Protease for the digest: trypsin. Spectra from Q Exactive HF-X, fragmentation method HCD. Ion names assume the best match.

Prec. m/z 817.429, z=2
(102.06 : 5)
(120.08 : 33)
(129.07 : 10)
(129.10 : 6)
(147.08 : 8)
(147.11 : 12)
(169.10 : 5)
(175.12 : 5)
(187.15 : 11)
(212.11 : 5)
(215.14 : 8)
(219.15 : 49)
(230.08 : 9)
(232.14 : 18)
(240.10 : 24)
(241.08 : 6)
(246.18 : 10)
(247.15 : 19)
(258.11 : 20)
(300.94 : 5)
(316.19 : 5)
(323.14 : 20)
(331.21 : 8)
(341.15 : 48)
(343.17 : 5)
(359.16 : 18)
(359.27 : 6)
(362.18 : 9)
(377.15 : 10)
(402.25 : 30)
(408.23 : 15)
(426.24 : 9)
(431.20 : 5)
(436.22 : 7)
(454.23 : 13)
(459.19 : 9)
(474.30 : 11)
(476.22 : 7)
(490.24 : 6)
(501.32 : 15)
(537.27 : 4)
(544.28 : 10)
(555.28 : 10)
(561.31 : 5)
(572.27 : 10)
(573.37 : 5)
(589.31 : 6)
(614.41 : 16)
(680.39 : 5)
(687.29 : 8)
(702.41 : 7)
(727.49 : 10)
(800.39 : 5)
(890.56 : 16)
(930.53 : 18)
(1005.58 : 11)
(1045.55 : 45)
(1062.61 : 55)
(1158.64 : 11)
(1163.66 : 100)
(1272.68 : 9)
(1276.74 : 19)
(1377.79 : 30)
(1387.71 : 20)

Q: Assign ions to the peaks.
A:
y1	147.11
y2	246.18
y3	359.27
y4	474.30
y5	573.37
y6	702.41
y8	930.53
y9	1045.55
y10	1158.64
y11	1272.68
y12	1387.71
b2	247.15
b3	362.18
b4	476.22
b5	589.31
y1-H2O	129.10
b7-NH3	800.39
a2	219.15
a5	561.31
int DNL	343.17
int FDN	377.15
int FDNL	490.24
imm E	102.06
imm F	120.08

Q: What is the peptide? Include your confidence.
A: VFDNLDIDEVDIVK - 99%
Likely interfering peptide: EQTITGDYLLVAVGR (2+, m/z 817.95): y1 175.12, y2 232.14, b2 258.11, y3 331.21, b3 359.16, y4 402.25, y5 501.32, y6 614.41, y7 727.49, y8 890.56, y9 1005.58, y10 1062.61, y11 1163.66, y12 1276.74, y13 1377.79